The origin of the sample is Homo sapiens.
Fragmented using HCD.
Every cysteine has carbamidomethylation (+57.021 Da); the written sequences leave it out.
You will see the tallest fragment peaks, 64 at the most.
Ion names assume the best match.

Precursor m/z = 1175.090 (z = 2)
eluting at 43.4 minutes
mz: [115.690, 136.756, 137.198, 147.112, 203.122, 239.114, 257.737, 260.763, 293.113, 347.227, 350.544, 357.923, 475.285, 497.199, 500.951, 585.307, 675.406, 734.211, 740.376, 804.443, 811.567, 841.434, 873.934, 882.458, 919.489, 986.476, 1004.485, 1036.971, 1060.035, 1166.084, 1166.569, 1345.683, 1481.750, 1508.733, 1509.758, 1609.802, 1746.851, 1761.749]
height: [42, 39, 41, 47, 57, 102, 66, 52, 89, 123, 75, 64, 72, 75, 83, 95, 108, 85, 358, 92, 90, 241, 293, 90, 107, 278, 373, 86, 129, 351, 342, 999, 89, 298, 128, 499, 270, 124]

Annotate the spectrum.
147.112 y1+, 203.122 a2+, 239.114 int(HT), 347.227 y3+, 475.285 y4+, 585.307 b6-H2O+, 675.406 y6+, 740.376 b7+, 804.443 y7+, 841.434 b8+, 873.934 y15++, 919.489 y8+, 986.476 b9-H2O+, 1004.485 b9+, 1036.971 b19-NH3++, 1060.035 y19++, 1166.084 precursor-H2O++, 1166.569 precursor-NH3++, 1345.683 y12+, 1508.733 y13+, 1609.802 y14+, 1746.851 y15+

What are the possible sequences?
MVTGTIHTYPVTEDESLQSLK - confident